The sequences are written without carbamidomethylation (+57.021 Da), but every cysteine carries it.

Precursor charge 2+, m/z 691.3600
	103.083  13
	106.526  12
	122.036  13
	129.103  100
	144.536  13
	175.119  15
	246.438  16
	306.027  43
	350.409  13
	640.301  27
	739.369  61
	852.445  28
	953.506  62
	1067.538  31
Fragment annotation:
953.506  y_8
739.369  y_6
1067.538  y_9
852.445  y_7
640.301  y_5
175.119  y_1
Putative peptide: GEKNTIVTSYNR, very high
Calculated monoisotopic mass: 1380.6997 Da
Error: +4.1 ppm
Explained intensity: 50%
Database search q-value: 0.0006
From protein: Aconitate hydratase, mitochondrial (ACO2, Q99798)
Precursor neutral mass: 1380.705 Da

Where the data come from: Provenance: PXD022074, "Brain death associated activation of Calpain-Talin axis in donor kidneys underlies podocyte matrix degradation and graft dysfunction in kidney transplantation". Sample: Homo sapiens. Experimental condition: run type: fraction series; material: kidney cortex biopsy, pooled; fraction: gel slice 09. The sample was digested using trypsin. Instrument = Q Exactive HF.